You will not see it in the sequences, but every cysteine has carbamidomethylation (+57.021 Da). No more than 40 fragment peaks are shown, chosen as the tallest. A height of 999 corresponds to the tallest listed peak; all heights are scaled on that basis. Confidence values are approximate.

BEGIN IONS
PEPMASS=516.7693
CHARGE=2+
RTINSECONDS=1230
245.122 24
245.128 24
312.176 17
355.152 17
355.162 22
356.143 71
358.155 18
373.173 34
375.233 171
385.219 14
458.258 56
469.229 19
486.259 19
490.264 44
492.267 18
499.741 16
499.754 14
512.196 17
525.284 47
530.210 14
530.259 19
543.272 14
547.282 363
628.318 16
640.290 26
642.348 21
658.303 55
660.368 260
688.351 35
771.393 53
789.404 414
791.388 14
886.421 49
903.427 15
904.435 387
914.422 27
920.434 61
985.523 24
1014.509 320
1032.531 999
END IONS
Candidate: KDELGDLSR, probability 0.99
Mods: none
Elemental formula: C42H73N13O17
Precursor mass error: -0.7 ppm
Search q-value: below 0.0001
Source protein: histidine kinase (chvG, A0A0H3C4S8)
Protein positions: 276-284
Stretches of unproven order: S8-R9
Assignments:
1032.53	parent
789.40	y7
904.44	y8
547.28	y5
660.37	y6
375.23	y3
356.14	b3-NH3
458.26	a4
658.30	b6
771.39	b7
886.42	y8-H2O
490.26	y4
373.17	b3
640.29	b6-H2O
245.12	y2-NH3
355.16	b3-H2O
642.35	y6-H2O
486.26	b4
530.26	y5-NH3
469.23	b4-NH3
543.27	b5

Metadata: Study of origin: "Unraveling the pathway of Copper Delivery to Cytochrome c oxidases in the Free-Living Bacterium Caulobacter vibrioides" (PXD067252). This one is from Caulobacter vibrioides NA1000. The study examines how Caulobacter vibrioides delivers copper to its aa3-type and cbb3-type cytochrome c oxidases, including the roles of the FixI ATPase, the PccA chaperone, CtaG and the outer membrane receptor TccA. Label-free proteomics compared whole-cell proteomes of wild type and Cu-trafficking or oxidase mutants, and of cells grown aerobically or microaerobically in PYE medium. Sample conditions: strain: NA1000; material: whole cells. Proteolysis: trypsin. MS instrument: timsTOF Pro.